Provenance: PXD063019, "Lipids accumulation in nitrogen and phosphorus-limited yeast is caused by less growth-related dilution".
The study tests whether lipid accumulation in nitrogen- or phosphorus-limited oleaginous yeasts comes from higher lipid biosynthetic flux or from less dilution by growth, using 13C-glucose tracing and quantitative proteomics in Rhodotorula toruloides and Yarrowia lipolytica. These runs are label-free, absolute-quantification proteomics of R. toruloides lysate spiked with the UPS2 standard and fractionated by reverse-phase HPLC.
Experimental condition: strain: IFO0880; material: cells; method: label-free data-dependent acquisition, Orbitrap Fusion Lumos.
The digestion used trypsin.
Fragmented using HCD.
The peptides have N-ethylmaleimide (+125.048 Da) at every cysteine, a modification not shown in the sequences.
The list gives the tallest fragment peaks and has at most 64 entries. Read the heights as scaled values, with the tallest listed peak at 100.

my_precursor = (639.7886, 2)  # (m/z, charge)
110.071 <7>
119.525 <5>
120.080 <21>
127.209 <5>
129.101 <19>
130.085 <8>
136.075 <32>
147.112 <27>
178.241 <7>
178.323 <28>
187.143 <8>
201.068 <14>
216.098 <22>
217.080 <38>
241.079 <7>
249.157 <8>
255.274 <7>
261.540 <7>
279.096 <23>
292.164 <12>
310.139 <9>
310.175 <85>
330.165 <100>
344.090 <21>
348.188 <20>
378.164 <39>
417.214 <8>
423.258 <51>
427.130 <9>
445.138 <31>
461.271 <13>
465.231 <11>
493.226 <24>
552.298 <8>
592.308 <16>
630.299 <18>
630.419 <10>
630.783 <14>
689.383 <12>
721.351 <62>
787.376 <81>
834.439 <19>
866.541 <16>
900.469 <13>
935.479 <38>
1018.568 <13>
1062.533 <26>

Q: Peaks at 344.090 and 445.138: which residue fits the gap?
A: Observed 101.048, residue mass 101.048, matched to threonine (T).

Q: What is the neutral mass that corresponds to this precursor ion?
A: In daltons, 1277.563, from (m/z − 1.00728) × 2.

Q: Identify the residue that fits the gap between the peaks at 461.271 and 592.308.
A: The distance between the peaks is 131.037, which fits the residue mass of methionine (M), 131.040.

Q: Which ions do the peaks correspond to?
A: internal DTI 330.165 | y7 721.351 | y9 935.479 | b3 445.138 | y1 147.112 | b2 344.090 | y4 348.188 | y1-18 129.101 | y8 834.439 | y6 592.308 | prec-18^2 630.783 | a1 201.068 | y5 461.271 | b3-18 427.130 | y1-17 130.085

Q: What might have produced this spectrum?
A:
1) CDTIEMLGSGK [0.99]

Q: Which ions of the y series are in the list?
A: y1, y4, y5, y6, y7, y8 and y9.